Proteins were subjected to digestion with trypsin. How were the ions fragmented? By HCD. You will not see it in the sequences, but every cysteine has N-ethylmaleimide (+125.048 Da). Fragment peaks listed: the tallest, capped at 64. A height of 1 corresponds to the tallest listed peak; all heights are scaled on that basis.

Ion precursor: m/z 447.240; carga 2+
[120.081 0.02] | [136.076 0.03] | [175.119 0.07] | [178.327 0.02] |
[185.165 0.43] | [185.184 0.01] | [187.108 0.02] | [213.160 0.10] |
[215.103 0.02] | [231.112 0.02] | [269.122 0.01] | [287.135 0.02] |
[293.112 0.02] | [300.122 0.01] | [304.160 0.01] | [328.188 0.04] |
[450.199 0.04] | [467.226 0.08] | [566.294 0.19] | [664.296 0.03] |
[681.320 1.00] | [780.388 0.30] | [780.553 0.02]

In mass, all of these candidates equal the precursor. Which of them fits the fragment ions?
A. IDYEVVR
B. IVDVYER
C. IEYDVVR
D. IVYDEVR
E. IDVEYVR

Answer B: IVDVYER.

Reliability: firm
Assignments:
  136.076 Imm-Y
  175.119 y1
  185.165 a2
  187.108 VD-CO internal
  213.160 b2
  215.103 VD internal
  287.135 y2-NH3
  293.112 YE internal
  304.160 y2
  328.188 b3
  450.199 y3-NH3
  467.226 y3
  566.294 y4
  664.296 y5-NH3
  681.320 y5
  780.388 y6